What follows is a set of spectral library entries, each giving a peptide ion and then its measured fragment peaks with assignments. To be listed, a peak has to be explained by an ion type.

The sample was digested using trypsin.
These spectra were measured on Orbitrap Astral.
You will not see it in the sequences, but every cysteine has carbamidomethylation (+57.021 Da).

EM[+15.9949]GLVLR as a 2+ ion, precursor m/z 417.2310
158.0924;60 = y1-NH3|175.1187;271 = y1|213.0864;66 = b2-CH4SO|259.0741;212 = b2-H2O|271.1751;50 = y2-NH3|288.2025;329 = y2|316.0956;342 = b3-H2O|387.2710;554 = y3|429.1801;79 = b4-H2O|500.3550;113 = y4|
557.3756;999 = y5
How sure: firm, 99%